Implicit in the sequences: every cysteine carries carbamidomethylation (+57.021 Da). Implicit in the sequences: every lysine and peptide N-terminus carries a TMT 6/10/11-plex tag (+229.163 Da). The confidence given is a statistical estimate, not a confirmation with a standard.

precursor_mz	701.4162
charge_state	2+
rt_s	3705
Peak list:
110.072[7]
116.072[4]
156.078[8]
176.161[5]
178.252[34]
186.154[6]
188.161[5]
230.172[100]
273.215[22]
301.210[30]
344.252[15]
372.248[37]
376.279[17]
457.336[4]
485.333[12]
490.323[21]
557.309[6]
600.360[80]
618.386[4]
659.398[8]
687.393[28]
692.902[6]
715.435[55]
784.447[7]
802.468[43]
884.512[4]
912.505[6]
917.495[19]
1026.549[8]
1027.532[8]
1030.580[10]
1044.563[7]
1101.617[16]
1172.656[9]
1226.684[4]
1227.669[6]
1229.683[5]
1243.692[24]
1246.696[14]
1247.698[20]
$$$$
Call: AALDSPQNK - 99%
Monoisotopic mass: 1400.8029 Da
Error: +10.6 ppm
Share of listed intensity explained: 77%
Backbone bonds with an ion: 8 of 8
Protein match: Helix-turn-helix domain protein (Dhaf_4801, B8FZ44)
Protein's organism: Desulfitobacterium hafniense
Order not fixed by the main ion series: none
Fragment ions: 230.172 [intact tag], 273.215 [a1], 301.210 [b1], 344.252 [a2], 372.248 [b2], 376.279 [y1], 457.336 [a3], 485.333 [b3], 490.323 [y2], 600.360 [b4], 618.386 [y3], 659.398 [a5], 687.393 [b5], 692.902 [precursor-NH3++], 715.435 [y4], 784.447 [b6], 802.468 [y5], 884.512 [a7], 912.505 [b7], 917.495 [y6], 1026.549 [b8], 1030.580 [y7], 1101.617 [y8]

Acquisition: Sampled organism(s): Desulfitobacterium hafniense DCB-2. The sample: strain: DCB-2; material: cells; extract: OFF-Gel peptide fraction; fraction: 05. The proteins underwent trypsin digestion. Instrument used: Orbitrap Fusion Lumos. Fragmentation used: HCD.